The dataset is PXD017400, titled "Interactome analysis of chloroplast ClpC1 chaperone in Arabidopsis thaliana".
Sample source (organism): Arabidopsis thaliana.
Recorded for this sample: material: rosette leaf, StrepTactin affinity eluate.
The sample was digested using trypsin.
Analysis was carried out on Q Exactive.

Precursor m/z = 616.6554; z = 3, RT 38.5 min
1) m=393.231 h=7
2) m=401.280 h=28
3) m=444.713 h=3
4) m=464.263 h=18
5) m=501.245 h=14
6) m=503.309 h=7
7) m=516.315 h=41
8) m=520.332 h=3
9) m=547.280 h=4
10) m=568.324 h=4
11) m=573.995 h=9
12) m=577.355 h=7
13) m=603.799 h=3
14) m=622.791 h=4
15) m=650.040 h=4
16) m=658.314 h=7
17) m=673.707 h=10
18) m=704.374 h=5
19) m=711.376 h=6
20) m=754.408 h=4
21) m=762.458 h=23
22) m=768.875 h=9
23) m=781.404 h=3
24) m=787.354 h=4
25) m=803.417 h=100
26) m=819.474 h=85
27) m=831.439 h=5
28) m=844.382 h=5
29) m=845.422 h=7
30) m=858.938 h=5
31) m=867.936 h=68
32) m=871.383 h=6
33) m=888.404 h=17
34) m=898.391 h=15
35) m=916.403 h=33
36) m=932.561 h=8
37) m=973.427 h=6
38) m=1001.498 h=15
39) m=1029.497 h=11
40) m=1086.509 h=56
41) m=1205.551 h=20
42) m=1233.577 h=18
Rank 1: LEGDREST[Formyl]LGFVDLLR, probability 80% / LEGDRES[Formyl]TLGFVDLLR, probability 10%
Positional isomers that this scan does not fully resolve.
Source protein: Ribulose bisphosphate carboxylase large chain (rbcL, O03042) | Location: 335-350 | Neutral mass: 1846.944 Da
Peak labels for the leading candidate:
516.32: y4
658.31: b12-NH3++
762.46: y6
787.35: b7
803.42: y14++
819.47: y7
858.94: y15-H2O++
867.94: y15++
888.40: a8
898.39: b8-H2O
916.40: b8
932.56: y8
1001.50: a9
1029.50: b9
1086.51: b10
1233.58: b11